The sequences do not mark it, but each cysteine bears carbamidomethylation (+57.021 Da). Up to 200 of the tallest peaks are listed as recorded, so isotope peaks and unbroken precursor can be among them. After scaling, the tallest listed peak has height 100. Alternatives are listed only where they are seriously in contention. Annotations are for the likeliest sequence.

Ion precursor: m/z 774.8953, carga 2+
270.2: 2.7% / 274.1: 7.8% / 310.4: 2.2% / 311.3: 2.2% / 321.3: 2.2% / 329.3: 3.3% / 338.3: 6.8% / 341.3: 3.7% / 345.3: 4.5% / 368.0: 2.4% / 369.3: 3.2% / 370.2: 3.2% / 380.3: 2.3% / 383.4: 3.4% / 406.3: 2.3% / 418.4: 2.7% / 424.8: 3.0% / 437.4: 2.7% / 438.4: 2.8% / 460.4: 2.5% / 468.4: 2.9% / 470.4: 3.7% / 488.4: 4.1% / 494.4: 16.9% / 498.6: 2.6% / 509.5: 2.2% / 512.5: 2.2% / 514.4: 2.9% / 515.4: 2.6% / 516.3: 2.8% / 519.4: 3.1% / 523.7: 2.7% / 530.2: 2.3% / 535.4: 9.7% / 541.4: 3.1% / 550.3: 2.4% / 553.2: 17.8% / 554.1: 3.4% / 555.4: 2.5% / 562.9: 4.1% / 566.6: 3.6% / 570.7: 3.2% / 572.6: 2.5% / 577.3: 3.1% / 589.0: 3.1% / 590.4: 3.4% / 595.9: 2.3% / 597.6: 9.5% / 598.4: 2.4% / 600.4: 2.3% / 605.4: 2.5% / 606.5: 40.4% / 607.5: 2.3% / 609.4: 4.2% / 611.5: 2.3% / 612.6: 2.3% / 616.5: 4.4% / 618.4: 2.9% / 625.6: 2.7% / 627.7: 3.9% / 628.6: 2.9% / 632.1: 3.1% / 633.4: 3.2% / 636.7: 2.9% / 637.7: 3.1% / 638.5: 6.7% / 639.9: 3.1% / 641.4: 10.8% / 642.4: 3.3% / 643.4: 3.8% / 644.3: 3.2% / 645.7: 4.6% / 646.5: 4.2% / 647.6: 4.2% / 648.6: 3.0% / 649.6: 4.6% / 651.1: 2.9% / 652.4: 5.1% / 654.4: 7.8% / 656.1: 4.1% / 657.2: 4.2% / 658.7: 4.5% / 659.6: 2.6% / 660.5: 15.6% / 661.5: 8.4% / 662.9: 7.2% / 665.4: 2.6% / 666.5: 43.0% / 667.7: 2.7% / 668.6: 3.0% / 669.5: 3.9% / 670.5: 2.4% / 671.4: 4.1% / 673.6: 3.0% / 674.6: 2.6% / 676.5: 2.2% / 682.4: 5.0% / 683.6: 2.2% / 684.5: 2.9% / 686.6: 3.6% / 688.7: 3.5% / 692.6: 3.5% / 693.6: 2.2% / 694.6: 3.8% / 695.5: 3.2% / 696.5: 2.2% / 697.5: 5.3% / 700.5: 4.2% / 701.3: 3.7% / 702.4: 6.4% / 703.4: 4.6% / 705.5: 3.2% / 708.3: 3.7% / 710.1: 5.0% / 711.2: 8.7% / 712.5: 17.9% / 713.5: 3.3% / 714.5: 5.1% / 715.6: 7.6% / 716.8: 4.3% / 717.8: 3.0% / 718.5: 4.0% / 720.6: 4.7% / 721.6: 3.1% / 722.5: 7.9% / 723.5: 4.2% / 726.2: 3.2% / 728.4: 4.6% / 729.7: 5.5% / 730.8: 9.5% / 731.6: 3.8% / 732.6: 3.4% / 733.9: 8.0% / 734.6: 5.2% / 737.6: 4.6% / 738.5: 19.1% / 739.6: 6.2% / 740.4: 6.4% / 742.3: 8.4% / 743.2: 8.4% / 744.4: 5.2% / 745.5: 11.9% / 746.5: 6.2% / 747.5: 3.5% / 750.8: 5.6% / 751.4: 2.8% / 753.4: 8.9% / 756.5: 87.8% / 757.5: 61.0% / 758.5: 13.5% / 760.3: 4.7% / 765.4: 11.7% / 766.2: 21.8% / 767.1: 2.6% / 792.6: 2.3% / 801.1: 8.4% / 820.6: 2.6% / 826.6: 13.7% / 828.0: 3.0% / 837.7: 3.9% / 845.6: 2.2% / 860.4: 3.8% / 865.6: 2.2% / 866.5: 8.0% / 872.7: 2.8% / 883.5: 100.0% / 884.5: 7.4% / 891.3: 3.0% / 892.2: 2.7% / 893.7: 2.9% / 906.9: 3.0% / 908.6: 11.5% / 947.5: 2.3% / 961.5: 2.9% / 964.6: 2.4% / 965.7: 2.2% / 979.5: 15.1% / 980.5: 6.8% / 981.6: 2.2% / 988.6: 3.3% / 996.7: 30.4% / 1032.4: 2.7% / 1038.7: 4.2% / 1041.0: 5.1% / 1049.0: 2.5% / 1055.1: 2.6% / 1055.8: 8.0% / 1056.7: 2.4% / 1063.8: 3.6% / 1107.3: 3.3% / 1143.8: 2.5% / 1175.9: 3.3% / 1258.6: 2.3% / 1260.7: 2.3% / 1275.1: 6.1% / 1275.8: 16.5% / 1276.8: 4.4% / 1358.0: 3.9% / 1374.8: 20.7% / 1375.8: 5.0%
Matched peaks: 310.4 -> a(3), 321.3 -> b(3)-NH3, 338.3 -> b(3), 437.4 -> y(3), 494.4 -> y(4), 535.4 -> b(5)-H2O, 597.6 -> y(11)-H2O^2, 606.5 -> y(11)^2, 638.5 -> a(6), 641.4 -> y(5), 642.4 -> y(5) isotope, 666.5 -> b(6), 667.7 -> b(6) isotope, 705.5 -> b(7)-H2O, 712.5 -> y(6), 713.5 -> y(6) isotope, 766.2 -> parent-H2O^2, 820.6 -> b(8)-NH3, 826.6 -> y(7), 837.7 -> b(8), 866.5 -> y(8)-NH3, 883.5 -> y(8), 884.5 -> y(8) isotope, 908.6 -> b(9), 996.7 -> y(9), 1038.7 -> b(10)-NH3, 1275.8 -> b(12), 1276.8 -> b(12) isotope, 1374.8 -> b(13), 1375.8 -> b(13) isotope
Ranked matches:
1) (-17.03)-QLISQIGNAM(+15.99)GYVR, 99%
Formula: C67H109N19O21S
Theoretical neutral mass: 1547.7766 Da
Share of listed intensity explained: 33%
Bonds covered: 10 of 13
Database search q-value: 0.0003
From protein: WASH complex subunit 4 (WASHC4, Q2M389)
Measured neutral mass: 1547.776 Da

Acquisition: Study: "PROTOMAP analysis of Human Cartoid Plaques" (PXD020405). Origin (species): Homo sapiens. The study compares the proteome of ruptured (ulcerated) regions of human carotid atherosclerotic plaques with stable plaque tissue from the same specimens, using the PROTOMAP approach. Conditions of this sample: material: carotid atherosclerotic plaque tissue; clinical group: carotid atherosclerosis; method: SDS-PAGE in-gel tryptic digest, label-free LC-MS/MS; fraction: gel band 4. Digestion of the proteins employed trypsin. Fragment ions were generated by CID. Low-resolution MS/MS; allow 0.5 m/z on fragment masses.